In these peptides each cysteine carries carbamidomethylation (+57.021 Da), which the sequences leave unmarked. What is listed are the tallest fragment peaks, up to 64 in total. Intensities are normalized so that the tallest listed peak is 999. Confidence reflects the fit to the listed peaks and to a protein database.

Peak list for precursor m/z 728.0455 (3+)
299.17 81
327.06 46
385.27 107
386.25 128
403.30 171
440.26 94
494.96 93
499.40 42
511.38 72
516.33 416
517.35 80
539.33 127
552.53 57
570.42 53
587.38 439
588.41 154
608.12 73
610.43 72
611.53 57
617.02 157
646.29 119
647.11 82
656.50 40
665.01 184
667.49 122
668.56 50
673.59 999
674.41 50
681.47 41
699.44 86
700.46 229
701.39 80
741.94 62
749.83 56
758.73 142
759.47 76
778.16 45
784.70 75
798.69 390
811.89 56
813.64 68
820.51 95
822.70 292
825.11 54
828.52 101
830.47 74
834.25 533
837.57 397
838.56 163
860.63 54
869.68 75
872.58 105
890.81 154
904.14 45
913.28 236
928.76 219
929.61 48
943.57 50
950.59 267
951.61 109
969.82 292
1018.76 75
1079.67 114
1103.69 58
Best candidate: YYLVQGLIEDCQLALQQK (99%)
PTMs: only the fixed ones; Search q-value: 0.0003; Neutral mass: 2181.115 Da
Peak labels: {"673.59": "y11^2", "834.25": "b14^2", "587.38": "y5", "516.33": "y4", "837.57": "b7", "798.69": "b13^2", "822.70": "y14^2", "950.59": "b8", "700.46": "y6", "928.76": "y16^2", "403.30": "y3", "838.56": "b7 iso1", "617.02": "y10^2", "890.81": "b15^2", "588.41": "y5 iso1", "758.73": "y13^2", "386.25": "y3-17", "539.33": "b4", "667.49": "b5", "1079.67": "b9", "951.61": "b8 iso1", "385.27": "y3-18", "828.52": "y7", "820.51": "b7-17", "440.26": "b3", "494.96": "y8^2", "299.17": "a2", "517.35": "y4 iso1", "701.39": "y6 iso1", "1018.76": "b17^2", "511.38": "a4", "741.94": "b12^2", "1103.69": "y9", "552.53": "y9^2", "825.11": "b14-18^2", "570.42": "y5-17", "668.56": "b5 iso1", "327.06": "b2", "499.40": "y4-17"}

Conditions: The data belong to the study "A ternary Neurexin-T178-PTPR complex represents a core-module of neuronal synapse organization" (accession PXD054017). Species in the dataset: Mus musculus and Rattus norvegicus. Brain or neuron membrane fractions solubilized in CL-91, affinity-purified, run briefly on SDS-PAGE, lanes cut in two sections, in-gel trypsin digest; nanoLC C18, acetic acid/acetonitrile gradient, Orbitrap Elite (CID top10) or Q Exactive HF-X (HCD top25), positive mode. Conditions of this sample: material: brain membrane fraction; treatment: affinity purification with anti-TAFA1; method: Orbitrap Elite, CID top10. The peptides come from proteins digested with trypsin. Fragmentation was carried out by CID. Fragments were measured at unit resolution, so match them within 0.5 m/z.